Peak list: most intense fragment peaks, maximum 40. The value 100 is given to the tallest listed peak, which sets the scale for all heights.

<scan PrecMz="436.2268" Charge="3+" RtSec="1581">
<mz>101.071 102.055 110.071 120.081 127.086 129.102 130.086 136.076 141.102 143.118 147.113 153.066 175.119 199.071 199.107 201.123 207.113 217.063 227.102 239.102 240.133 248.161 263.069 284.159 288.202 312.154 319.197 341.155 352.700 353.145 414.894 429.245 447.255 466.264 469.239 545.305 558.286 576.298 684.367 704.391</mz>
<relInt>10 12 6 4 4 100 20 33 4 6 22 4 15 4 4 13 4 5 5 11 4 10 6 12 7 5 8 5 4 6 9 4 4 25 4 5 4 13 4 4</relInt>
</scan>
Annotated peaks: y1 +K (147.113), y2 +T (248.161), y3 +A (319.197), y4 +Q (447.255), y5 +E (576.298), y6 +K (704.391), y6^2+ (352.700), y9^2+ +GGL (466.264), b2 +M[Oxidation]D (263.069), y1-H2O (129.102), y1-NH3 (130.086), y4-H2O (429.245), y5-H2O (558.286), b2-CH4SO (199.071), b3-CH4SO (312.154), parent-CH4SO^3+ (414.894), immonium Q (101.071), immonium E (102.055)
Peptide: M[Oxidation]DLGGLKEQATK
Conf.: 0.99
Alternatives: none in contention
Formula: C54H95N15O20S
Calculated mass: 1305.6599 Da
Error: -1.0 ppm
Explained intensity: 62%
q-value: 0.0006
Observed mass: 1305.659 Da
Order not fixed by the main ion series: M1-D2, G4-L6

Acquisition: The sample under study is from Phaeocystis antarctica. The protein sample was treated with trypsin for digestion. Data were collected on Q Exactive.